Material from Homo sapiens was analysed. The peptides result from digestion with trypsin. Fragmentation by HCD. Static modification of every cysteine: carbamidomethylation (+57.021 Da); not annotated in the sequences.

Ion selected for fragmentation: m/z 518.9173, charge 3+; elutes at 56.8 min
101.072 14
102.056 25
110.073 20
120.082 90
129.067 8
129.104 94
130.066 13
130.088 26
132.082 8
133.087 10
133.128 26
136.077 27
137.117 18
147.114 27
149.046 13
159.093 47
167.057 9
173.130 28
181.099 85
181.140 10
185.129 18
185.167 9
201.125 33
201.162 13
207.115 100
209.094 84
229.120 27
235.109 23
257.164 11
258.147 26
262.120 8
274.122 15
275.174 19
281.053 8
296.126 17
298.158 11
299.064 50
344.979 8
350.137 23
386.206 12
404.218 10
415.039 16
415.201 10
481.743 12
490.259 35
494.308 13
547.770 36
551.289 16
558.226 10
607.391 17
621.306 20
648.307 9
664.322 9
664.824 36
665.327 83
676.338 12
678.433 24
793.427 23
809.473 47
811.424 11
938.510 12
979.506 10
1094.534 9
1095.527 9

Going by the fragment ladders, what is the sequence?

Since the precursor at m/z 518.9173 has charge 3+, its neutral mass is 1553.730 Da.

y series, read from the C-terminus, starting from water plus a proton (19.018):
y1 147.114: +128.096 = K
y2 275.174: +128.060 = Q
y3 404.218: +129.044 = E
y4 551.289: +147.071 = F
y5 665.327: +114.038 = N
y6 793.427: +128.100 = K
y7 979.506: +186.079 = W
y8 1094.534: +115.028 = D
Subtracting the last y ion from MH+: 460.20 = a gap (residues unknown)

Partial sequence: (460.20 Da)DWKNFEQK.

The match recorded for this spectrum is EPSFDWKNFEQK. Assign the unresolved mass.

EPSF weighs 460.196, for the gap of 460.20.
The peptide's calculated mass is 1553.715 Da.

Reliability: very strong
Annotated peaks: y1 at 147.114, y2 at 275.174, y3 at 404.218, y4 at 551.289, y5 at 665.327, y6 at 793.427, y7 at 979.506, y7 2+ at 490.259, y8 at 1094.534, y8 2+ at 547.770, y9 2+ at 621.306, y10 2+ at 664.824, y1-H2O at 129.104, y1-NH3 at 130.088, y2-H2O at 257.164, y2-NH3 at 258.147, y3-H2O at 386.206, y5-NH3 at 648.307, y7-NH3 2+ at 481.743, b2-H2O at 209.094, b3-H2O at 296.126, b5-H2O at 558.226, a1 at 102.056, internal SF-CO at 207.115, internal SF at 235.109, internal NF at 262.120, internal SFD at 350.137, imm Q at 101.072, imm F at 120.082, imm W at 159.093